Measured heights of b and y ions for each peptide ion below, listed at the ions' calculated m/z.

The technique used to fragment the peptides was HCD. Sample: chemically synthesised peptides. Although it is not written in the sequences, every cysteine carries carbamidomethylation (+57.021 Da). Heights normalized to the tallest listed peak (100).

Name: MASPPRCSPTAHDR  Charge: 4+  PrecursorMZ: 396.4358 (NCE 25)
```text
175.119 | 9 "y1"
203.085 | 10 "b2"
214.106 | 5 "y3^2"
249.625 | 3 "y4^2"
290.117 | 2 "b3"
290.146 | 3 "y2"
348.675 | 5 "y6^2"
399.524 | 6 "y10^3"
427.205 | 10 "y3"
431.875 | 100 "y11^3"
460.886 | 40 "y12^3"
484.565 | 11 "y13^3"
498.242 | 10 "y4"
550.257 | 1 "y9^2"
598.783 | 52 "y10^2"
599.290 | 33 "y5"
647.309 | 68 "y11^2"
690.826 | 4 "y12^2"
696.342 | 5 "y6"
```

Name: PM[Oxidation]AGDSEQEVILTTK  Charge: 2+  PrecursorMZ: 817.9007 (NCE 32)
```text
147.113 | 21 "y1"
245.095 | 100 "b2"
248.160 | 41 "y2"
316.133 | 26 "b3"
349.208 | 69 "y3"
373.154 | 9 "b4"
462.292 | 62 "y4"
488.181 | 35 "b5"
575.213 | 4 "b6"
575.376 | 37 "y5"
674.445 | 17 "y6"
695.857 | 1 "y13^2"
704.256 | 10 "b7"
769.374 | 5 "y14^2"
803.487 | 15 "y7"
832.314 | 11 "b8"
931.546 | 15 "y8"
961.357 | 33 "b9"
1147.620 | 30 "y10"
1173.509 | 19 "b11"
1262.647 | 11 "y11"
1286.593 | 5 "b12"
1319.669 | 28 "y12"
1387.641 | 1 "b13"
1390.706 | 50 "y13"
1537.741 | 4 "y14"
```

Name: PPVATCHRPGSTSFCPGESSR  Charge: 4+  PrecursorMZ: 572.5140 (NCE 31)
```text
175.119 | 3 "y1"
195.113 | 1 "b2"
262.151 | 2 "y2"
294.181 | 2 "b3"
316.654 | 37 "y6^2"
349.183 | 8 "y3"
365.218 | 2 "b4"
396.669 | 7 "y7^2"
421.208 | 1 "b12^3"
450.219 | 3 "b13^3"
460.232 | 3 "b8^2"
478.226 | 5 "y4"
499.242 | 1 "b14^3"
535.247 | 21 "y5"
537.269 | 2 "b10^2"
580.785 | 2 "b11^2"
626.297 | 3 "b6"
631.309 | 6 "b12^2"
632.300 | 100 "y6"
674.825 | 40 "b13^2"
748.359 | 47 "b14^2"
792.331 | 7 "y7"
828.375 | 9 "b15^2"
919.457 | 2 "b8"
```

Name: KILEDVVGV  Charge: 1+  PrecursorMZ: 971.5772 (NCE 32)
```text
175.108 | 2 "y2"
242.186 | 9 "b2"
274.176 | 7 "y3"
355.270 | 26 "b3"
484.313 | 33 "b4"
599.340 | 75 "b5"
698.408 | 100 "b6"
797.477 | 64 "b7"
854.498 | 13 "b8"
```

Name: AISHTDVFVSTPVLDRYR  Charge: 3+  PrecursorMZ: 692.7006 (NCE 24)
```text
175.119 | 14 "y1"
185.128 | 27 "b2"
247.645 | 39 "y3^2"
272.160 | 6 "b3"
409.219 | 15 "b4"
459.761 | 6 "y7^2"
510.267 | 18 "b5"
609.310 | 5 "y4"
676.870 | 23 "y11^2"
724.362 | 7 "b7"
726.404 | 29 "y12^2"
783.917 | 47 "y13^2"
834.441 | 100 "y14^2"
902.971 | 28 "y15^2"
946.487 | 76 "y16^2"
970.499 | 5 "b9"
1582.811 | 6 "b15"
```

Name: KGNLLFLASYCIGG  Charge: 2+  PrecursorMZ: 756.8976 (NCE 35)
```text
133.061 | 21 "y2"
186.124 | 5 "b2"
300.167 | 15 "b3"
393.747 | 16 "b7^2"
406.175 | 13 "y4"
413.251 | 36 "b4"
429.266 | 7 "b8^2"
472.782 | 9 "b9^2"
526.335 | 61 "b5"
554.313 | 8 "b10^2"
673.403 | 100 "b6"
786.487 | 85 "b7"
857.524 | 97 "b8"
944.556 | 77 "b9"
1107.620 | 37 "b10"
1267.650 | 23 "b11"
```

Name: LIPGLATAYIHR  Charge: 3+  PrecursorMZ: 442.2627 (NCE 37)
```text
156.593 | 3 "y2^2"
175.119 | 100 "y1"
213.135 | 4 "y3^2"
227.175 | 15 "b2"
294.666 | 4 "y4^2"
312.178 | 52 "y2"
330.185 | 5 "y5^2"
380.709 | 3 "y6^2"
416.227 | 3 "y7^2"
425.262 | 51 "y3"
588.325 | 56 "y4"
659.362 | 53 "y5"
760.410 | 81 "y6"
831.447 | 80 "y7"
944.531 | 18 "y8"
1001.553 | 48 "y9"
```

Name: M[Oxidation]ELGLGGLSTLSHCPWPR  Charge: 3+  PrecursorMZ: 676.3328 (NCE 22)
```text
277.085 | 23 "b2"
390.169 | 23 "b3"
447.191 | 2 "b4"
555.304 | 2 "y4"
560.275 | 6 "b5"
620.798 | 2 "y10^2"
705.851 | 9 "y12^2"
715.334 | 2 "y5"
734.362 | 51 "y13^2"
790.904 | 18 "y14^2"
819.414 | 100 "y15^2"
852.393 | 2 "y6"
875.956 | 64 "y16^2"
939.425 | 2 "y7"
940.478 | 8 "y17^2"
```

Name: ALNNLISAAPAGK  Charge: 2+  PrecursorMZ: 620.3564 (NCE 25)
```text
147.113 | 1 "y1"
185.128 | 10 "b2"
204.134 | 5 "y2"
275.171 | 2 "y3"
299.171 | 9 "b3"
372.224 | 52 "y4"
413.214 | 18 "b4"
443.261 | 18 "y5"
471.274 | 1 "y10^2"
514.298 | 16 "y6"
526.298 | 43 "b5"
528.296 | 8 "y11^2"
584.838 | 2 "y12^2"
601.330 | 92 "y7"
639.382 | 10 "b6"
714.414 | 100 "y8"
726.414 | 2 "b7"
797.452 | 2 "b8"
827.499 | 15 "y9"
868.489 | 4 "b9"
941.541 | 12 "y10"
965.541 | 1 "b10"
1036.579 | 1 "b11"
1055.584 | 11 "y11"
```

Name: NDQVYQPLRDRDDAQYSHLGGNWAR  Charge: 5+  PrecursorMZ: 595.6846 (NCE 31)
```text
175.119 | 9 "y1"
230.077 | 17 "b2"
246.156 | 2 "y2"
358.136 | 13 "b3"
387.206 | 5 "y7^2"
432.235 | 3 "y3"
455.736 | 12 "y8^2"
457.204 | 2 "b4"
499.252 | 3 "y9^2"
546.278 | 5 "y4"
557.786 | 10 "b9^2"
580.783 | 6 "y10^2"
582.608 | 11 "y15^3"
603.300 | 11 "y5"
615.299 | 1 "b10^2"
620.951 | 1 "y16^3"
660.321 | 100 "y6"
680.331 | 10 "y12^2"
737.845 | 1 "y13^2"
743.030 | 4 "y19^3"
773.405 | 42 "y7"
785.716 | 1 "y20^3"
791.372 | 2 "b20^3"
840.071 | 3 "y21^3"
873.093 | 1 "y22^3"
873.409 | 8 "y15^2"
910.464 | 10 "y8"
997.496 | 2 "y9"
```

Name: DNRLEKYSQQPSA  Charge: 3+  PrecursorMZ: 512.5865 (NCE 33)
```text
177.087 | 20 "y2"
193.593 | 2 "b3^2"
230.077 | 4 "b2"
274.140 | 100 "y3"
314.656 | 3 "b5^2"
378.704 | 2 "b6^2"
386.178 | 21 "b3"
402.198 | 2 "y4"
460.235 | 13 "b7^2"
499.262 | 17 "b4"
503.751 | 23 "b8^2"
567.781 | 27 "b9^2"
628.305 | 56 "b5"
631.810 | 29 "b10^2"
653.841 | 3 "y11^2"
680.336 | 1 "b11^2"
710.863 | 3 "y12^2"
723.852 | 4 "b12^2"
756.400 | 11 "b6"
919.463 | 4 "b7"
1006.495 | 2 "b8"
1134.554 | 1 "b9"
```

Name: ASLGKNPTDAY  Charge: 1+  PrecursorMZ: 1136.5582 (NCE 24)
```text
272.160 | 1 "b3"
329.182 | 7 "b4"
457.277 | 29 "b5"
469.193 | 1 "y4"
566.246 | 21 "y5"
571.320 | 100 "b6"
668.373 | 4 "b7"
680.289 | 27 "y6"
769.420 | 11 "b8"
808.384 | 6 "y7"
865.405 | 14 "y8"
884.447 | 47 "b9"
955.484 | 56 "b10"
978.489 | 10 "y9"
1065.521 | 2 "y10"
```